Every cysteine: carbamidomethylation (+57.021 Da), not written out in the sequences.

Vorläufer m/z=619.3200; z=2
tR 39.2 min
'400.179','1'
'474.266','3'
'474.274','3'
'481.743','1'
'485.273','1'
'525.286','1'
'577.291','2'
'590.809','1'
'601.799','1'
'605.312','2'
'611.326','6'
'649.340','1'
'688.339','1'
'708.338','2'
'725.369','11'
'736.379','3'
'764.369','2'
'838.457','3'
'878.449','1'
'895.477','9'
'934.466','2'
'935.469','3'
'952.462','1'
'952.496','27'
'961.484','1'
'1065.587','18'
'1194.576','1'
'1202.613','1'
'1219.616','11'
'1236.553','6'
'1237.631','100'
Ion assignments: 400.179 b5, 474.266 y4, 590.809 y11++, 611.326 y5, 708.338 y6-NH3, 725.369 y6, 736.379 a8, 764.369 b8, 838.457 y7, 878.449 y8-NH3, 895.477 y8, 934.466 b10, 935.469 y9-NH3, 952.496 y9, 1065.587 y10, 1237.631 parent
Candidate peptides: {"GDIGGINHGLER": "secure, 99%"}
PTMs: none
Explained intensity: 84%
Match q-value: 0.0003
Precursor neutral mass: 1236.625 Da
Order taken from the database: G9-L10, E11-R12

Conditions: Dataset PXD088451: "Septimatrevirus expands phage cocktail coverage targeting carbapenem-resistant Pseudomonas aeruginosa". Enzymatic digestion was performed using trypsin. For these measurements the instrument was timsTOF HT.